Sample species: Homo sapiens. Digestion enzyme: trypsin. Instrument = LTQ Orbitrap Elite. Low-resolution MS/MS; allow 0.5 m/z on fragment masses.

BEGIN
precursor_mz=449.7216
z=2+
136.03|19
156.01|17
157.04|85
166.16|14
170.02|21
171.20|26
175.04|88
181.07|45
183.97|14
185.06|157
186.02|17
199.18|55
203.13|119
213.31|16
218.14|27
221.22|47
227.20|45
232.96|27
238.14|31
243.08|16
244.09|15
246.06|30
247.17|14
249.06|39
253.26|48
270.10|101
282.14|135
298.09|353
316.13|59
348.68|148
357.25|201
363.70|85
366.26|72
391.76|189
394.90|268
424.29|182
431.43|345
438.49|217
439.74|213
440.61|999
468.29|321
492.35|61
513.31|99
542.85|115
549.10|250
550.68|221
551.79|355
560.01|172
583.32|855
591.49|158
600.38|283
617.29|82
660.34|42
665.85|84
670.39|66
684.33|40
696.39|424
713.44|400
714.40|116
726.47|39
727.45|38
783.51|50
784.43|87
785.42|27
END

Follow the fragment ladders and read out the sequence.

Precursor m/z = 449.7216, charge = 2+, neutral mass = 897.429 Da.

y series, read from the C-terminus, starting from water plus a proton (19.018):
y(n) 181.07: +162.05 = an unassigned stretch
y(n) 282.14: +101.07 = T
y(n) 468.29: +186.15 = W
y(n) 583.32: +115.03 = D
y(n) 696.39: +113.07 = L/I
y(n) 783.51: +87.12 = S
From the final y ion to the full peptide (MH+): 114.93 = D

b ladder, starting at 1.007 for a proton, read from the N-terminus:
b2 203.13: +202.12 = a gap consistent with A + M, or C + V, or D + S, or T + T
b3 316.13: +113.00 = L/I
b5 617.29: +301.16 = a gap consistent with D + W
Remaining mass between the last b ion and MH+ - H2O: 263.14 = an unassigned stretch

From these steps alone: DSLDWT<gap 162.05>. L = Leu or Ile.

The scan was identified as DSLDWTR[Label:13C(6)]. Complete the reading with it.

- R[Label:13C(6)]: calculated 162.121, observed 162.05
Calculated mass 897.429 Da; observed 897.429 Da.

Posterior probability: 99%
Peak annotations: 175.04 is a2 | 181.07 is y1 | 185.06 is b2-H2O | 203.13 is b2 | 282.14 is y2 | 298.09 is b3-H2O | 316.13 is b3 | 348.68 is y5²⁺ | 440.61 is parent-H2O²⁺ | 468.29 is y3 | 583.32 is y4 | 617.29 is b5 | 696.39 is y5 | 783.51 is y6